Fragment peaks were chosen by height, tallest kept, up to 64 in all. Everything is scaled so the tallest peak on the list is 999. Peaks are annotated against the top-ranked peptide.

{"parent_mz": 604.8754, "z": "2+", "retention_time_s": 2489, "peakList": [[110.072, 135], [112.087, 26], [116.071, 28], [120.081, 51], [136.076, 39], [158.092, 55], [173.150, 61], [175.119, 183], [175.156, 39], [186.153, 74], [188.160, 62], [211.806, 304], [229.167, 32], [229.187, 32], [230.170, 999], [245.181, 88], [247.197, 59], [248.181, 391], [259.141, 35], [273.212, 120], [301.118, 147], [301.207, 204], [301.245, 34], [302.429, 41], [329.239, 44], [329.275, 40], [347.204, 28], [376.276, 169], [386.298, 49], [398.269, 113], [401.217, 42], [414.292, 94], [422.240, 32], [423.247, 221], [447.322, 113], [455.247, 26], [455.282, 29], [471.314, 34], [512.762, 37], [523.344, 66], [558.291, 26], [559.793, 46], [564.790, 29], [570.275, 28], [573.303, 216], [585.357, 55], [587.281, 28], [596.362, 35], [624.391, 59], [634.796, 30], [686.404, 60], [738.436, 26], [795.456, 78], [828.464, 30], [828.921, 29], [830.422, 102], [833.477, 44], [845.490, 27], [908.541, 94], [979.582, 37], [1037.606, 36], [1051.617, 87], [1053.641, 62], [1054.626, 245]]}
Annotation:
* 376.28 = y1
* 523.34 = y2
* 624.39 = y3
* 738.44 = y4
* 795.46 = y5
* 908.54 = y6
* 301.21 = b1
* 414.29 = b2
* 471.31 = b3
* 585.36 = b4
* 686.40 = b5
* 833.48 = b6
* 273.21 = a1
* 386.30 = a2
* 596.36 = parent-17^2
* 120.08 = imm F
* 230.17 = intact tag
Likeliest peptide: [TMT6plex]-ALGNTFK[TMT6plex] [99%]
Modified residues: a TMT 6/10/11-plex tag on the N-terminus and a TMT 6/10/11-plex tag on K7; Elemental formula: C50[13C]8H95N11[15N]2O14; Monoisotopic mass: 1207.7331 Da; Mass error: +2.6 ppm; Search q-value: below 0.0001; Observed mass: 1207.736 Da

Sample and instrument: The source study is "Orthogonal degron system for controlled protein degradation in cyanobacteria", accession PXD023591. Taxon: Synechococcus elongatus PCC 7942 = FACHB-805. The digesting enzyme was trypsin.